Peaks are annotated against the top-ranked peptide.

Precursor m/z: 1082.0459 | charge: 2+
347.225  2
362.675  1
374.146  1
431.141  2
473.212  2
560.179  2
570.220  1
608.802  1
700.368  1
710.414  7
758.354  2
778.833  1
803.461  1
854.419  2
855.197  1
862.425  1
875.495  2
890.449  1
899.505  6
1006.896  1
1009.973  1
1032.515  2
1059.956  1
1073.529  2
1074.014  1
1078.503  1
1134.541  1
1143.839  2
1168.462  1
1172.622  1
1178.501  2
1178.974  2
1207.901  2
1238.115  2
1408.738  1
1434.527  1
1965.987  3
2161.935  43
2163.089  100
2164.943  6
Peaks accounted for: y(7) at 899.505, y(9) at 1172.622, y(18)²⁺ at 1032.515, b(5) at 473.212, b(9) at 854.419, b(11) at 1078.503, precursor-NH3²⁺ at 1073.529, precursor at 2163.089
Interpretation: VVGGC(+57.02)VANPHSWPWQISLR
Reliability: good, 90%
Alternatives: n/a
Modified residues: carbamidomethylation on C5
Theoretical neutral mass: 2162.0844 Da
Precursor mass error: -3.3 ppm
Matched intensity: 54%
Bonds covered: 6 of 18
Protein: Plasminogen (Plg, P20918)
Position in protein: 582-600
Organism: Mus musculus
Observed mass: 2162.077 Da

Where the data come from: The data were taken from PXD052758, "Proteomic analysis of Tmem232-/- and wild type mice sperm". Source organism: Mus musculus. Recorded for this sample: material: sperm from caudal epididymis; time: 8 weeks old; multiplexed genotypes: Tmem232 knockout and wild type. Digested with trypsin. Data acquired on timsTOF Pro. Note that fragments of known charge are reported as if singly charged.